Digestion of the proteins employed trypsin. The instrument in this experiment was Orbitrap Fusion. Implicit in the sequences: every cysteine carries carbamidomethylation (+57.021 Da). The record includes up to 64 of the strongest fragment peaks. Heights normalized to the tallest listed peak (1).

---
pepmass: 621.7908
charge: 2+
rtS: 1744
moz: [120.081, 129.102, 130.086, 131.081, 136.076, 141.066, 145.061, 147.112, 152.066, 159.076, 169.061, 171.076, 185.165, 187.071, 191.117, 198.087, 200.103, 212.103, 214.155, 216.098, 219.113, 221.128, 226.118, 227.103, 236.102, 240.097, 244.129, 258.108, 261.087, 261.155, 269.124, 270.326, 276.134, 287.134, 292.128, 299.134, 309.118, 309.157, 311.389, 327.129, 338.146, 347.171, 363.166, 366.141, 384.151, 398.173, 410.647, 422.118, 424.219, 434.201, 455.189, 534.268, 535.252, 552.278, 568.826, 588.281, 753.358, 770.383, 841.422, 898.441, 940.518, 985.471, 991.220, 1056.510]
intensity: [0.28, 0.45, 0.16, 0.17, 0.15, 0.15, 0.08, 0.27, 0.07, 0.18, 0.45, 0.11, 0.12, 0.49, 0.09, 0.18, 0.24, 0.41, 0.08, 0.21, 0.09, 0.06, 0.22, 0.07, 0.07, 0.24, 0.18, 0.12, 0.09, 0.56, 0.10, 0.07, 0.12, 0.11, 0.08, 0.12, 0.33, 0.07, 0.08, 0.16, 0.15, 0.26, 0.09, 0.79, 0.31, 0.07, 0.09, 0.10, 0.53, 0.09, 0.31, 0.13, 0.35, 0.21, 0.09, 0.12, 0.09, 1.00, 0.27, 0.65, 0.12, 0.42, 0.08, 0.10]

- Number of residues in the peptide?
  12 amino acid residues.

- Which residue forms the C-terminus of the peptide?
  Lysine, K.

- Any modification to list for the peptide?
  No, none.

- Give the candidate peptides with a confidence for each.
  EGASGAFAQYNK
Estimated confidence: near certain, 99%

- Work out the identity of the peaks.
  120.081 immonium F
129.102 y1-H2O
130.086 y1-NH3
136.076 immonium Y
145.061 int. SG
147.112 y1
159.076 a2
169.061 b2-H2O
187.071 b2
191.117 int. AF-CO
198.087 int. GAS-H2O
200.103 int. AQ
216.098 int. GAS
219.113 int. AF
240.097 b3-H2O
244.129 y2-NH3
258.108 b3
261.155 y2
276.134 int. GAF
287.134 int. ASGA
292.128 int. QY
327.129 b4-H2O
347.171 int. FAQ
363.166 int. AQY
384.151 b5-H2O
424.219 y3
455.189 b6-H2O
534.268 y4-H2O
535.252 y4-NH3
552.278 y4
753.358 y6-NH3
770.383 y6
841.422 y7
898.441 y8
985.471 y9
1056.510 y10

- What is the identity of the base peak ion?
  At m/z 770.383: y6, corresponding to the last 6 residues (FAQYNK), charge 1+.

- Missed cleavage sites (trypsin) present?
  No, none.

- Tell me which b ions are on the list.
  b2 and b3.

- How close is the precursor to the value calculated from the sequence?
  The error is -0.5 ppm relative to the theoretical m/z of 621.7911.